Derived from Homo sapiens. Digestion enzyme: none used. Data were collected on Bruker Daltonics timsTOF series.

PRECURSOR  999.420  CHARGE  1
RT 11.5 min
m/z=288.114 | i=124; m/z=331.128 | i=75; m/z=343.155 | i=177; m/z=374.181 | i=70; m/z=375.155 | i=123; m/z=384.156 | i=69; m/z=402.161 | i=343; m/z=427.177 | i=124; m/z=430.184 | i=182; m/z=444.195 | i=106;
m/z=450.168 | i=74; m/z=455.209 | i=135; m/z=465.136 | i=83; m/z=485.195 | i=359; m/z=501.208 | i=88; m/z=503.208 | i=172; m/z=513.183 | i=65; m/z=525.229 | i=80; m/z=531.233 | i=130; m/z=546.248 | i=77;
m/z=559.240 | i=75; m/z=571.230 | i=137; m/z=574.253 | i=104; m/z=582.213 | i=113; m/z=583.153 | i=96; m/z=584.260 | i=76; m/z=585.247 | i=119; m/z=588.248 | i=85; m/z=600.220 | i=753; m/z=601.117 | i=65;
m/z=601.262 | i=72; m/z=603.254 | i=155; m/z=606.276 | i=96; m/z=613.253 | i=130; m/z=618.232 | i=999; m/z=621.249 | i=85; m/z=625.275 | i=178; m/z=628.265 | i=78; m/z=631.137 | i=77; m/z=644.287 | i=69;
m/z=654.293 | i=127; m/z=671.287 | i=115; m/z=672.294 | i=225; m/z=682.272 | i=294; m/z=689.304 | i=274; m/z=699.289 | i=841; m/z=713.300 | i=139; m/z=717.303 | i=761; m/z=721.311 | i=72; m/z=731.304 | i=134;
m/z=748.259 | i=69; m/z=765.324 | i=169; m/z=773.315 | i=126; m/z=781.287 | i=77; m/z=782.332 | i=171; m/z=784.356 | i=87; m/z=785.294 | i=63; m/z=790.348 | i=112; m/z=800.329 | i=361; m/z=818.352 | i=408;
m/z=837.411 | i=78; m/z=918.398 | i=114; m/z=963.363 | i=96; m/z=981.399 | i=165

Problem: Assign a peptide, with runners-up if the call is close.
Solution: SEASQDVTY
Estimated probability: 0.99

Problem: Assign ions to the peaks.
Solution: y_5 at 625.28; b_3 at 288.11; b_4 at 375.16; b_5 at 503.21; b_6 at 618.23; b_7 at 717.30; b_8 at 818.35; y_7-H2O at 765.32; b_5-H2O at 485.20; b_6-H2O at 600.22; b_7-H2O at 699.29; b_8-H2O at 800.33; a_7 at 689.30; a_8 at 790.35; precursor-H2O at 981.40; int(SQD) at 331.13; int(QDV) at 343.16; int(ASQD) at 402.16

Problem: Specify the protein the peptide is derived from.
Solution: Leukocyte immunoglobulin-like receptor subfamily B member 3 (LILRB3, O75022), residues 587 to 595.

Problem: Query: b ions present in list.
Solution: b3, b4, b5, b6, b7 and b8.

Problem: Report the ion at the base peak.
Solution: m/z 618.232 is identified as b_6, representing the first 6 residues (SEASQD), charge 1+.